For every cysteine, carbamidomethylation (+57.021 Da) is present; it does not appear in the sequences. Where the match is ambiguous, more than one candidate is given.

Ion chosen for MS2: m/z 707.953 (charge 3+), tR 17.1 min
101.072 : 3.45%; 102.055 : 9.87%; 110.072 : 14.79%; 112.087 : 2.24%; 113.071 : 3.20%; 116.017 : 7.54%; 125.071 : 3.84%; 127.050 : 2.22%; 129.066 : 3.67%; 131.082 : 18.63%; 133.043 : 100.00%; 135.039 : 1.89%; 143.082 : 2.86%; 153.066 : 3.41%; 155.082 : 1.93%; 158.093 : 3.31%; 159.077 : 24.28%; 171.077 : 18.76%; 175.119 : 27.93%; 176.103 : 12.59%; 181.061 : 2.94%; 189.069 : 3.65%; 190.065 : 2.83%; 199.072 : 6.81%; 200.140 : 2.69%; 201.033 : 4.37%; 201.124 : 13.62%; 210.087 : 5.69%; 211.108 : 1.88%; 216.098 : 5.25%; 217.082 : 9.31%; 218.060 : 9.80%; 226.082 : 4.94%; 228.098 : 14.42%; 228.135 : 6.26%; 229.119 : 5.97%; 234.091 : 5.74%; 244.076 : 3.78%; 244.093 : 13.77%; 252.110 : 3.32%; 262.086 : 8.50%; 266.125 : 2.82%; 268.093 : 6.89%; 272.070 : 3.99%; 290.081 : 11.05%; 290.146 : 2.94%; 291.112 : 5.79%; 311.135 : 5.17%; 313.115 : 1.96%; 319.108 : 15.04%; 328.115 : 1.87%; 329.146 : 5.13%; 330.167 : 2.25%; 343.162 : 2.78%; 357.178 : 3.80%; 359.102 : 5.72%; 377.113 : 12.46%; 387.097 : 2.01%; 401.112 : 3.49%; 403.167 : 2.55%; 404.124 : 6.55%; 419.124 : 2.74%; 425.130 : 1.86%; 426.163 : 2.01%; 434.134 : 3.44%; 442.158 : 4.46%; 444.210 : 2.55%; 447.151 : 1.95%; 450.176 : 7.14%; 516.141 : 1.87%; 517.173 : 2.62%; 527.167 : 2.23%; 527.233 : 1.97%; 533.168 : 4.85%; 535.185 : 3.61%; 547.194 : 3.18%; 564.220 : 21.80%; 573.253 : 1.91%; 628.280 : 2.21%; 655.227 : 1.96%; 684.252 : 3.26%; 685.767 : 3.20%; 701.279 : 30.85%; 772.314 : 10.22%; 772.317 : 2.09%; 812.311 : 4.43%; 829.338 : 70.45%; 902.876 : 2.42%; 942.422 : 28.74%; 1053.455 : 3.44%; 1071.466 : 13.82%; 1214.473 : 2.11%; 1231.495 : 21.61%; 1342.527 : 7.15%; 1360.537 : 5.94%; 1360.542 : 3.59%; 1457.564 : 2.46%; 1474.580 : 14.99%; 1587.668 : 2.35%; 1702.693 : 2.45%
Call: TGCTDINECEIGAHNCDR
Confidence in the match: 0.99
Lower-ranked matches: nothing close
Mods: only the fixed ones | Formula: C80H128N28O34S3 | Theoretical neutral mass: 2120.8310 Da | Intensity explained: 82% | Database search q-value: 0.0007 | Protein: Fibrillin-1 (FBN1, F7CKI7) | Organism: Equus caballus | Order not fixed by the main ion series: T1-G2
Peak identities: 175.119 = y1, 290.146 = y2, 450.176 = y3, 564.220 = y4, 701.279 = y5, 772.314 = y6, 829.338 = y7, 942.422 = y8, 1071.466 = y9, 1231.495 = y10, 1360.537 = y11, 1474.580 = y12, 1587.668 = y13, 1702.693 = y14, 159.077 = b2, 319.108 = b3, 535.185 = b5, 158.093 = y1-17, 547.194 = y4-17, 684.252 = y5-17, 812.311 = y7-17, 1053.455 = y9-18, 527.233 = y9-18(2+), 1214.473 = y10-17, 1342.527 = y11-18, 1457.564 = y12-17, 517.173 = b5-18, 131.082 = a2, 291.112 = a3, 101.072 = int. GA-28, 129.066 = int. GA, 190.065 = int. GC-28, 199.072 = int. TD-18, 200.140 = int. IN-28, 201.124 = int. DI-28, 216.098 = int. NE-28, 217.082 = int. TD, 218.060 = int. GC, 226.082 = int. NE-18, 228.135 = int. IN, 229.119 = int. DI, 234.091 = int. CT-28, 244.076 = int. CT-18, 244.093 = int. NE, 252.110 = int. HN, 262.086 = int. CT, 266.125 = int. GAH, 272.070 = int. EC-18, 290.081 = int. EC, 330.167 = int. TDI, 343.162 = int. DIN, 357.178 = int. INE, 359.102 = int. CTD-18, 377.113 = int. CTD, 401.112 = int. ECE-18, 403.167 = int. CEI, 404.124 = int. NEC, 419.124 = int. ECE, 434.134 = int. GCTD, 444.210 = int. TDIN, 527.167 = int. HNCD, 533.168 = int. NECE, 102.055 = imm. E, 110.072 = imm. H, 112.087 = imm. R-17, 133.043 = imm. C(cam)

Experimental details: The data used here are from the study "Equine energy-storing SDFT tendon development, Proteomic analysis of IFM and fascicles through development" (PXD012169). Organism: Equus caballus. Digestion protease: trypsin. The measurements were made on Q Exactive.